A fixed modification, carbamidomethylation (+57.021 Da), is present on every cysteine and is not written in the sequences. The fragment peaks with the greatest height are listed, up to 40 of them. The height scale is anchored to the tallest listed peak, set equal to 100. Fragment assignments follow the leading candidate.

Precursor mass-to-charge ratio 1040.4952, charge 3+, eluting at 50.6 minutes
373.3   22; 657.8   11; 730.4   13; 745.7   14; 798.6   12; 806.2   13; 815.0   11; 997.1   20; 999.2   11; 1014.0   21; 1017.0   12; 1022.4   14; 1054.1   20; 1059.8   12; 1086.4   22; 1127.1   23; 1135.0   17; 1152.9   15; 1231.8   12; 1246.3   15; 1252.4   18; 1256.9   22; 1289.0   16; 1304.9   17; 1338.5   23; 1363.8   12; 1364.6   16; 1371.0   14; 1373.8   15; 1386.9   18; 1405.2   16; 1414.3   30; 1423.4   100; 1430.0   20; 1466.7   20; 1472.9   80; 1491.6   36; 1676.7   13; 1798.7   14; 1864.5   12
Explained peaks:
- b26++, 1423.4
- b27++, 1472.9
- b14, 1491.6
- b24++, 1338.5
- b23++, 1256.9
- y3, 373.3
- b20++, 1054.1
- y14-H2O++, 806.2
- y14++, 815.0
Top candidate: ATAFVYSGQGAQYFGMGQELYNEYAVVR
Probability correct: 0.60
Measured neutral mass: 3118.464 Da

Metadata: This sample is of Trichococcus patagoniensis origin. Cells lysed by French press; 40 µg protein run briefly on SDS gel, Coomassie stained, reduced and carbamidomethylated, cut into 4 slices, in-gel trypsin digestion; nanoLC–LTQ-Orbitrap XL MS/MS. Sample conditions: strain: DSM 18806T; material: cells; treatment: growth at 30 °C; extract: French press lysate, in-gel tryptic digest; fraction: gel slice c. Digestion: trypsin. Fragmentation method: CID. Fragment masses are of low resolution, good to about 0.5 m/z.